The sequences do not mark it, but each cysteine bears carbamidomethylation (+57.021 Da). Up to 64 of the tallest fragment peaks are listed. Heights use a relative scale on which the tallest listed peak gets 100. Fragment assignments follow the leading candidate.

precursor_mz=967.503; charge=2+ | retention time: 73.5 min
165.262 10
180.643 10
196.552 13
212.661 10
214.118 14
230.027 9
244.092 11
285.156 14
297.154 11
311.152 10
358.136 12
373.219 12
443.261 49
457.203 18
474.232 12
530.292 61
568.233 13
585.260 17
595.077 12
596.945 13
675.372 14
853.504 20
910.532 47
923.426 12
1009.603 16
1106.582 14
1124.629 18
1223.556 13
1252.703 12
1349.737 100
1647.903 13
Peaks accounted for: 443.261 y4, 530.292 y5, 853.504 y8, 910.532 y9, 1009.603 y10, 1124.629 y11, 1349.737 y14, 675.372 y14^2, 214.118 b2, 285.156 b3, 457.203 b5, 585.260 b6, 568.233 b6-17, 244.092 int(DQ), 297.154 int(PQA), 358.136 int(NAGD)
Peptide matches:
1. VNAGDQPGADVGPLISPQAK: 99%
Chemical formula: C83H136N24O29
Share of listed intensity explained: 71%
Backbone bonds with an ion: 10 of 19
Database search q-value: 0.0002
Order taken from the database: V1-N2, G4-D5, P7-A9, P13-I15, P17-K20

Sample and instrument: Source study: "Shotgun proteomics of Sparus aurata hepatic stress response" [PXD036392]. Taxon: Sparus aurata. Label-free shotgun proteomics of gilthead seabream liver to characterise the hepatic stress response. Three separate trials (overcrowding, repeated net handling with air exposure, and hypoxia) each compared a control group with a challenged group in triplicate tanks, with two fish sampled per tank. Sample details: material: liver; trial: hypoxia; time: 48 h. Digestion enzyme: trypsin. What were the spectra measured on? Q Exactive.